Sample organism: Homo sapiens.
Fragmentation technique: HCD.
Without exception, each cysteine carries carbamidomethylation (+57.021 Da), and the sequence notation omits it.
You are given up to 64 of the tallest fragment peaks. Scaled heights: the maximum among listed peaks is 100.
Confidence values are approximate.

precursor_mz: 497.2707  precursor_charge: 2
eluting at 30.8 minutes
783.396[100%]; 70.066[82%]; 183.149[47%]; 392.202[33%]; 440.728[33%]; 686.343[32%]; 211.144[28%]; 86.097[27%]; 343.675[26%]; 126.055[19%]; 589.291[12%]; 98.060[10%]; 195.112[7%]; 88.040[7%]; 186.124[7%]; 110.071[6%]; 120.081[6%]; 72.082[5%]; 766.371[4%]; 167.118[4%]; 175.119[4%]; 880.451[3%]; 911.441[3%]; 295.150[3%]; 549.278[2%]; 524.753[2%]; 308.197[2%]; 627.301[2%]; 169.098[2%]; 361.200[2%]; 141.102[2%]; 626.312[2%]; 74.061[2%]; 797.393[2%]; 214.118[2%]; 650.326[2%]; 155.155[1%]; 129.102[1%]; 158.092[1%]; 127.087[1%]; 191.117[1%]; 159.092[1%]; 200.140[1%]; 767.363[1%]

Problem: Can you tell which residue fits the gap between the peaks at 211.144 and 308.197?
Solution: The spacing of 97.053 matches proline (P), whose residue mass is 97.053.

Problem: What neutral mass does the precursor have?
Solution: 992.527 Da, the result of (m/z minus 1.00728) times 2.

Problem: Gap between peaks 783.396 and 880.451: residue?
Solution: A difference of 97.055 is observed; it matches proline (P), residue mass 97.053.

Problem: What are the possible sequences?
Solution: LPPPPMWR 99%

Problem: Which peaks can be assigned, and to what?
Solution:
783.396: y6
70.066: immonium P
183.149: a2
392.202: y6++
440.728: y7++
686.343: y5
211.144: b2
86.097: immonium L/I
343.675: y5++
589.291: y4
195.112: internal PP
766.371: y6-NH3
167.118: internal PP-CO
175.119: y1
880.451: y7
295.150: y4++
308.197: b3
361.200: y2
158.092: y1-NH3
159.092: immonium W